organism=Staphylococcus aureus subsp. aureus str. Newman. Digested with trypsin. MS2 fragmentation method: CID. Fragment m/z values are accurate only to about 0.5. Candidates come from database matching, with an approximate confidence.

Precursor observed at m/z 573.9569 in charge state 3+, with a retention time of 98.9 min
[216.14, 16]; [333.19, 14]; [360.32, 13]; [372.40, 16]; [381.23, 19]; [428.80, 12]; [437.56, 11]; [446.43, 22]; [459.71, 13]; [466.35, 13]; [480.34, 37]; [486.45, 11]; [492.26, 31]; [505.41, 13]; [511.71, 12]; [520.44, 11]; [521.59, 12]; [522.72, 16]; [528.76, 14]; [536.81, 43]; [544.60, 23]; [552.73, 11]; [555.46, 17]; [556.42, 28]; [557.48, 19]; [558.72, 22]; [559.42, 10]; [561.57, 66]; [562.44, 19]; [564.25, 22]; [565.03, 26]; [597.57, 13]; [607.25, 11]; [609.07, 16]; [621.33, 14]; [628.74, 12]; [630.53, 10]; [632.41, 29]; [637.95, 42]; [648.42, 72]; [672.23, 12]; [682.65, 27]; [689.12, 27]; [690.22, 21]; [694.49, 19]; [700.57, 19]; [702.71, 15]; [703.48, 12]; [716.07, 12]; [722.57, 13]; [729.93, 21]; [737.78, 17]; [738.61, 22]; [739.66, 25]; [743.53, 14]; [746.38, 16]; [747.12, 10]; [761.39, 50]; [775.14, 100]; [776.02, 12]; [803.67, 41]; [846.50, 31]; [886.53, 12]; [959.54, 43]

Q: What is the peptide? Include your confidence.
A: WTKEDDAILSDLASR
Confidence in the match: very high

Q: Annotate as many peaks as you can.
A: 333.19 [y3], 446.43 [y4], 561.57 [y5], 648.42 [y6], 761.39 [y7], 381.23 [y7(2+)], 846.50 [b7], 959.54 [b8], 480.34 [b8(2+)], 536.81 [b9(2+)], 637.95 [b11(2+)], 694.49 [b12(2+)], 729.93 [b13(2+)], 562.44 [y5 M+1]

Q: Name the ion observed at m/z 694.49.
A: The ion b12(2+) gives the peak at m/z 694.49; it corresponds to the first 12 residues (WTKEDDAILSDL), charge 2+.

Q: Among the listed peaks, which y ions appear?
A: y3, y4, y5, y6 and y7.